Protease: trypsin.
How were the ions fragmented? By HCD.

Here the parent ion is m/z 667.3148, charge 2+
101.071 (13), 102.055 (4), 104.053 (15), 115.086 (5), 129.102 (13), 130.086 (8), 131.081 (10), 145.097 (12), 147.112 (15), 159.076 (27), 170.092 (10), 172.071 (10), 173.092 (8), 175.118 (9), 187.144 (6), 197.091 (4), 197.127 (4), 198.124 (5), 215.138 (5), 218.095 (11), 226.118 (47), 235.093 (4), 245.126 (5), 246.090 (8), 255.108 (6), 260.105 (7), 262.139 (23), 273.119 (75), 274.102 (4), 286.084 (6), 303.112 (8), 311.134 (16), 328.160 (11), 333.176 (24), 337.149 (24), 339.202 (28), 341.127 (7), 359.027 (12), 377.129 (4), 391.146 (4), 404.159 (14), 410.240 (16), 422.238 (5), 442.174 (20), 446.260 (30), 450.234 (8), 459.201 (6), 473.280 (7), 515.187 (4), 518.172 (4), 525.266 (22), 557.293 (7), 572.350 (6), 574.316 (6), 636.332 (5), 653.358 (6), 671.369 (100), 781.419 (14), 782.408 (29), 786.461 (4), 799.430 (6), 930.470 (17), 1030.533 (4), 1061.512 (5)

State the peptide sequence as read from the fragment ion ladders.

Precursor m/z 667.3148, charge 2+, neutral mass 1332.615 Da.

y series from the C-terminal end, starting value H2O + H+ (19.018):
y1 147.112: +128.094 = K
y2 262.139: +115.027 = D
y3 333.176: +71.037 = A
y4 446.260: +113.084 = L/I
y5 574.316: +128.056 = Q
y6 671.369: +97.053 = P
y7 799.430: +128.061 = Q
y8 930.470: +131.040 = M
y9 1061.512: +131.042 = M
Subtracting the last y ion from MH+: 272.11 = an open gap

Stepping through the b ions from the N-terminus, beginning from a proton (1.007):
b2 159.076: +158.069 = perhaps A + S, or G + T (order unknown)
b3 273.119: +114.043 = N
b4 404.159: +131.040 = M

Partial sequence: <gap 158.069>NMMQPQLADK. L is written for L/I.

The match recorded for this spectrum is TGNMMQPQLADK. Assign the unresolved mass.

The gap of 158.069 is TG, calculated 158.069.
Calculated mass 1332.617 Da; observed 1332.615 Da.

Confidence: 0.99
Peaks accounted for:
101.07	imm. Q
104.05	imm. M
129.10	y1-H2O
130.09	y1-NH3
131.08	a2
147.11	y1
159.08	b2
172.07	internal-GN
198.12	internal-QP-CO
218.10	internal-NM-CO
226.12	internal-QP
245.13	a3
246.09	internal-NM
255.11	b3-H2O
260.11	internal-MQ
262.14	y2
273.12	b3
303.11	internal-GNM
333.18	y3
339.20	internal-PQL
377.13	internal-NMM
391.15	internal-MMQ
404.16	b4
410.24	internal-PQLA
446.26	y4
518.17	b5-NH3
525.27	internal-PQLAD
557.29	y5-NH3
574.32	y5
653.36	y6-H2O
671.37	y6
781.42	y7-H2O
782.41	y7-NH3
799.43	y7
930.47	y8
1061.51	y9